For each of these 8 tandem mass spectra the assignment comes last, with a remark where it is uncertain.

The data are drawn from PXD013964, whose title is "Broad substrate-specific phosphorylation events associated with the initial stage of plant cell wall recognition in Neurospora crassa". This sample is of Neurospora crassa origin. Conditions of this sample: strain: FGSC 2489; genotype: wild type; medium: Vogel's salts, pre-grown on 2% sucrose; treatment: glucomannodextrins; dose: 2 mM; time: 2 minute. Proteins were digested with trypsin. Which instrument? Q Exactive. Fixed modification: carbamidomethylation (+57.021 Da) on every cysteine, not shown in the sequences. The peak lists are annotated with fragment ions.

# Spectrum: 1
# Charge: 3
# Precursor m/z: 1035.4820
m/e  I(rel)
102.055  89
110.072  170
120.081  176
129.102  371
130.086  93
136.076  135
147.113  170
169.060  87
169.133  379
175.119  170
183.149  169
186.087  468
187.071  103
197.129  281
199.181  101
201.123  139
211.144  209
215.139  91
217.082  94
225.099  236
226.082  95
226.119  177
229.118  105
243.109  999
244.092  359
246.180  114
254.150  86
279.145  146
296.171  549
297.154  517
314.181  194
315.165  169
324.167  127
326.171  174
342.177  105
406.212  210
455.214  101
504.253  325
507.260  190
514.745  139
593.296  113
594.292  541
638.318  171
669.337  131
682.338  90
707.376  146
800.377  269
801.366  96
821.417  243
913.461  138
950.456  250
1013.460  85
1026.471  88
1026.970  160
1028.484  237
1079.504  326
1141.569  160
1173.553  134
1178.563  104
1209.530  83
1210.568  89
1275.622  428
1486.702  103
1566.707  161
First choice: unidentified

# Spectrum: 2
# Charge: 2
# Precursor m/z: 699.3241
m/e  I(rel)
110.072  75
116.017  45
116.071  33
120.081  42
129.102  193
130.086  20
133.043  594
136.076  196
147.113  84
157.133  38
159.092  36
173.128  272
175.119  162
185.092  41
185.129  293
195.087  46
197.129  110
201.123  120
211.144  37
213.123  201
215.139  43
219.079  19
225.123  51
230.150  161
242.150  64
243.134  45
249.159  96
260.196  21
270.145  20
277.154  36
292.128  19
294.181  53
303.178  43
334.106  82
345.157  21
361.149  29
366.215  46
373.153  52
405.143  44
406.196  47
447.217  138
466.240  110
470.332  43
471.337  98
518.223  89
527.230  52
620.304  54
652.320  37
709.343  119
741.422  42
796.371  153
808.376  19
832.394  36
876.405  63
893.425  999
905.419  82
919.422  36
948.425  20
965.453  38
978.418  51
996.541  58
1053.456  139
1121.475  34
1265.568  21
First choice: none found

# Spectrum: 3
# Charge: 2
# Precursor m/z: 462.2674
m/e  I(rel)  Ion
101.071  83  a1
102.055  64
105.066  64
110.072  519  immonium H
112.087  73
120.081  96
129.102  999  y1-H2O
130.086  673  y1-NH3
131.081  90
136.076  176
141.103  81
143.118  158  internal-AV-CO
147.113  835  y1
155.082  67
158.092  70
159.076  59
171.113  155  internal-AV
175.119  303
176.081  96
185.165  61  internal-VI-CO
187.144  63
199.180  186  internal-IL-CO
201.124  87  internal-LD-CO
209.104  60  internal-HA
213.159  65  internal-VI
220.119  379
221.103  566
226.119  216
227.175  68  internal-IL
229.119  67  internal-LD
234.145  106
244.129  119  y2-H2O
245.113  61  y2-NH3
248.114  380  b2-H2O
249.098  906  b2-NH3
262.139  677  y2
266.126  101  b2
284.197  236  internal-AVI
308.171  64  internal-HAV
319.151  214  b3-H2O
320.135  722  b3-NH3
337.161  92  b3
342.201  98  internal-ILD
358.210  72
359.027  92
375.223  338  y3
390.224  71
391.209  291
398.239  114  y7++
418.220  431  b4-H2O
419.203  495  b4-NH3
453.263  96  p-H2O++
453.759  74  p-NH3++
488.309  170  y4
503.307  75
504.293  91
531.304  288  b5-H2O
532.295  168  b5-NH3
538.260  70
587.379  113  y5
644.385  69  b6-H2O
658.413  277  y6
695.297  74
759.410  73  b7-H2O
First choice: QHAVILDK, probability 99%
Modified residues: none; Calculated mass: 922.5236 Da; Mass error: -3.6 ppm; Intensity explained: 75%; Taxon: Neurospora crassa

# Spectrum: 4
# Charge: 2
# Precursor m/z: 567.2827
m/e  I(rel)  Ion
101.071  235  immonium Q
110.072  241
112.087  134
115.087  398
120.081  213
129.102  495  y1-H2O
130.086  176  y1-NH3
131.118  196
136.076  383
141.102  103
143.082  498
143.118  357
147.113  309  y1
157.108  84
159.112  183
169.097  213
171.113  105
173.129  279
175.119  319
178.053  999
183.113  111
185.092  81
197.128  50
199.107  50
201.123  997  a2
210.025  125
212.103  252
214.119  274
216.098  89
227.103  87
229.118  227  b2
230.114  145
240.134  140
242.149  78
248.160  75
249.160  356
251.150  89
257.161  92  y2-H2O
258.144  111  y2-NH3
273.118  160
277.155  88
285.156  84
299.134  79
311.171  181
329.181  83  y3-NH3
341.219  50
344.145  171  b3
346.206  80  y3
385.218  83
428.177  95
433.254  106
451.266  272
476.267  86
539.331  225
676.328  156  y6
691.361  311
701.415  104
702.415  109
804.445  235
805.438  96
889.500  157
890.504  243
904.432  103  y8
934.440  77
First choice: DLDISNEAQK at M+1, probability 75%

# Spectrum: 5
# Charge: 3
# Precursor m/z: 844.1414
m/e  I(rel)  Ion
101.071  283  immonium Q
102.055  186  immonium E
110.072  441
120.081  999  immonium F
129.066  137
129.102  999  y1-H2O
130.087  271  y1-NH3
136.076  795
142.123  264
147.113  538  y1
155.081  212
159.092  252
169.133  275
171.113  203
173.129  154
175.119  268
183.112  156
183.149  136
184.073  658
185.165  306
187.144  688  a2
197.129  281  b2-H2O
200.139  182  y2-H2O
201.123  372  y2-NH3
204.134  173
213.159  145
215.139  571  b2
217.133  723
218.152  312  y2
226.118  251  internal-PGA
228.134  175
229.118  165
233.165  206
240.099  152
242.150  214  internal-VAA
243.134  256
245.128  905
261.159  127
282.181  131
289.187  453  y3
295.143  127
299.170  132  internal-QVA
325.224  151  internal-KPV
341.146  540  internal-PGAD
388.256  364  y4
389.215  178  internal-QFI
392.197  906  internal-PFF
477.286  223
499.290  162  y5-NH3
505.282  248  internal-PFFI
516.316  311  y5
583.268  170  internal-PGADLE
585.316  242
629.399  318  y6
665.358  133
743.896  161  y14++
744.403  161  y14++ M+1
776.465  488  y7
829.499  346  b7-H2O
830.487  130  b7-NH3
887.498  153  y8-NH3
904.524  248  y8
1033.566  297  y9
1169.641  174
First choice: ITPFFIKPVPGADLEQFIQVAAK at M+1, probability 99%
Modified residues: none; Calculated mass: 2528.4043 Da; Intensity explained: 59%; Taxon: Neurospora crassa

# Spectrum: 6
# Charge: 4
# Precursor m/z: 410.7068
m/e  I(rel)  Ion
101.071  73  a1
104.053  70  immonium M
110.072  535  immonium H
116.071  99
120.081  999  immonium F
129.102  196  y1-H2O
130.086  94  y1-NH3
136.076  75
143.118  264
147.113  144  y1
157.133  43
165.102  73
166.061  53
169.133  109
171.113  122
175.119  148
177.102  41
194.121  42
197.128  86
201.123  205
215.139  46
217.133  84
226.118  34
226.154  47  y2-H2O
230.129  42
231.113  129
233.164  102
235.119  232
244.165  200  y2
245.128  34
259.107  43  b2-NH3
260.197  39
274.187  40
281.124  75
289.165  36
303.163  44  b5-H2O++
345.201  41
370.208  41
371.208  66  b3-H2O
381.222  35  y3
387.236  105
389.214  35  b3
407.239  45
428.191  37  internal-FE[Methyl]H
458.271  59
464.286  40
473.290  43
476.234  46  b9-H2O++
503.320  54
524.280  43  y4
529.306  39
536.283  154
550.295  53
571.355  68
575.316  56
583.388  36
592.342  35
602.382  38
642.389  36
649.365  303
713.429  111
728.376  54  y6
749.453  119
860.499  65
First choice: QFLPHMSAGFE[Methyl]HPK, probability 40%

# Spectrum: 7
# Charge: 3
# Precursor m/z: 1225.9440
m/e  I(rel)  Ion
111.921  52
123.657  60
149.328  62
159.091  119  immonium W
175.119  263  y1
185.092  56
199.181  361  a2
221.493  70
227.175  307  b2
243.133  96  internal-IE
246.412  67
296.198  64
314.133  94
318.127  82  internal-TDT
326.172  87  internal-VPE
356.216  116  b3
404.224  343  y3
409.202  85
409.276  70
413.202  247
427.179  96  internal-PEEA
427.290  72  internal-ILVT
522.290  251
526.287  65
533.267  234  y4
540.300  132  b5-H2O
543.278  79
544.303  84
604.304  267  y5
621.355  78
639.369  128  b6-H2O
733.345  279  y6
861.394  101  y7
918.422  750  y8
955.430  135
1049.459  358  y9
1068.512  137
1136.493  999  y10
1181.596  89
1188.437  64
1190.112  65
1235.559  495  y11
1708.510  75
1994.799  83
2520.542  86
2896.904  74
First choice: LIETTVPEEAVKDADILVTDTWVSMGQEAETQR at M+1, probability 90%
Modified residues: none; Calculated mass: 3673.8033 Da; Intensity explained: 71%; Taxon: Neurospora crassa

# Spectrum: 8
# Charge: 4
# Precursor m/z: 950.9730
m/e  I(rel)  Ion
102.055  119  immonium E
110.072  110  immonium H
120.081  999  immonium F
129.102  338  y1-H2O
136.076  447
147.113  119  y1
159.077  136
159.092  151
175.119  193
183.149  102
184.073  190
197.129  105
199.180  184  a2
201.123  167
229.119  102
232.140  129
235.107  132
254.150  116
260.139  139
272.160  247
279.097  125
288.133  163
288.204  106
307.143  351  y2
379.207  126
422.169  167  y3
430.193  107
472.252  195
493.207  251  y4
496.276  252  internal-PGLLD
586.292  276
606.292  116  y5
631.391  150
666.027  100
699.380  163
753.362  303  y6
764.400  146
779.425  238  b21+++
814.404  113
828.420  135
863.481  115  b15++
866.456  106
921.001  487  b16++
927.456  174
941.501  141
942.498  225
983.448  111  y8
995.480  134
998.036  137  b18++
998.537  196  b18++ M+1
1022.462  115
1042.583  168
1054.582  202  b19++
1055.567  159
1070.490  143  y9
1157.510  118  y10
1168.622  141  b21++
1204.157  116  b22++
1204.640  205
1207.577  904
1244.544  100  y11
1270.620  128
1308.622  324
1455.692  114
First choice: LISLHSRPELLESHLDPGLLDAFSSSTEFLADCK at M+3, probability 90%
Modified residues: only the fixed ones; Calculated mass: 3796.8982 Da; Intensity explained: 43%; Taxon: Neurospora crassa